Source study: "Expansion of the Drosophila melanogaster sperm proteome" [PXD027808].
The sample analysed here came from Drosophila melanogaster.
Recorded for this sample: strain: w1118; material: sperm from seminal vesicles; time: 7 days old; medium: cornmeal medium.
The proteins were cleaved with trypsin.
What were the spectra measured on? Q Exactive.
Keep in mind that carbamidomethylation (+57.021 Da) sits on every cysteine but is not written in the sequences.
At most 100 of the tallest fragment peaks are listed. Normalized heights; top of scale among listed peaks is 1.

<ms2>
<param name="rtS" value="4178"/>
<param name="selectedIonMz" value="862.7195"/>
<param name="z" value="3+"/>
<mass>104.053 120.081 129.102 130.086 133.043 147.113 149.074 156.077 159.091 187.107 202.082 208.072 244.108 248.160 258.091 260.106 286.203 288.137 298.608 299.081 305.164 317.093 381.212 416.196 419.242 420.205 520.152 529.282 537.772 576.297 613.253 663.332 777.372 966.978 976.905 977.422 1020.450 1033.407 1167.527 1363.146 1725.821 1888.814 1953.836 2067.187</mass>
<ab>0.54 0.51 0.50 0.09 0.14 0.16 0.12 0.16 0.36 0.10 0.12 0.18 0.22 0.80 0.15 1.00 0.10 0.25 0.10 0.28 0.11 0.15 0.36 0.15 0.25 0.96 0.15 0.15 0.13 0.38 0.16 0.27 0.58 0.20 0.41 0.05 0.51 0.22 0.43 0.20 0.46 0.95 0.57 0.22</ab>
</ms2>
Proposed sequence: GVMQIGWASNSCQFNENSGVGDTK
Confidence in the match: 0.90
Molecular formula: C107H164N32O39S2
Monoisotopic mass: 2585.1275 Da
Precursor error: +3.5 ppm
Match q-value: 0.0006
Source protein: RING-type E3 ubiquitin transferase (Kpc1, Q9VFC4)
Organism: Drosophila melanogaster
Measured neutral mass: 2585.137 Da
Order not fixed by the main ion series: G1-M3, G6-Q13, N15-E16, G19-V20, G21-D22
Fragment annotation: 147.113: y1 +K | 248.160: y2 +T | 420.205: y4 +GD | 576.297: y6 +GV | 663.332: y7 +S | 777.372: y8 +N | 1020.450: y10 +NE | 1167.527: y11 +F | 288.137: b3 +GVM | 416.196: b4 +Q | 529.282: b5 +I | 130.086: y1-NH3 | 129.102: a2 | 202.082: int. SN | 244.108: int. GW | 260.106: int. MQ | 104.053: immonium M | 120.081: immonium F | 133.043: immonium C(cam) | 159.091: immonium W